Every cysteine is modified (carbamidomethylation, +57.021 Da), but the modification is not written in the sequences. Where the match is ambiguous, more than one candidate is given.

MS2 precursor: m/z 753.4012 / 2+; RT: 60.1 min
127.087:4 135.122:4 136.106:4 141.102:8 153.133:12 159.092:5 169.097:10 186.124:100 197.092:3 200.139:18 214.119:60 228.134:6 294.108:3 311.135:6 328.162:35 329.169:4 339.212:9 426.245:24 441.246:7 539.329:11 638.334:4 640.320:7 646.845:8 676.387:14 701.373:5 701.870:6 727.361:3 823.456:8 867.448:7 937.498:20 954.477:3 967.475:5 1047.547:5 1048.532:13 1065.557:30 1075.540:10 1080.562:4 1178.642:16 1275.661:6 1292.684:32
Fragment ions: 153.133 [y1 +K(+6.02)], 339.212 [y2 +W], 426.245 [y3 +S], 539.329 [y4 +I], 676.387 [y5 +H], 823.456 [y6 +F], 937.498 [y7 +N], 1065.557 [y8 +Q], 1178.642 [y9 +I], 1292.684 [y10 +N], 646.845 [y10²⁺], 214.119 [b2 +NV], 328.162 [b3 +N], 441.246 [b4 +I], 967.475 [b8], 1080.562 [b9 +I], 135.122 [y1-H2O], 136.106 [y1-NH3], 1047.547 [y8-H2O], 1048.532 [y8-NH3], 1275.661 [y10-NH3], 638.334 [y10-NH3²⁺], 197.092 [b2-NH3], 311.135 [b3-NH3], 186.124 [a2], 200.139 [int. NI-CO], 228.134 [int. NI], 159.092 [imm. W], 329.169 [b3 13C]
Possible peptides:
  NVNIQNFHISWK(+6.02) - 99%
Formula: C63[13C]6H102N20O18; Calculated mass: 1504.7882 Da; Intensity explained: 88%; Bond coverage: 10 of 11; Species: Homo sapiens; Precursor neutral mass: 1504.788 Da; Residues the ladder does not order: N1-V2

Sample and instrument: The sample under study is from Homo sapiens. The study asks how the E3 ligase adaptor ASB11 controls purinosome formation through ubiquitination of the purine synthesis enzyme PAICS. Cells overexpressing ASB11 (heavy SILAC) or an empty vector (light SILAC) were treated with MG132 and mixed, and ubiquitinated peptides were enriched to map ASB11 substrates. The peptides result from digestion with trypsin. MS/MS fragmentation: HCD.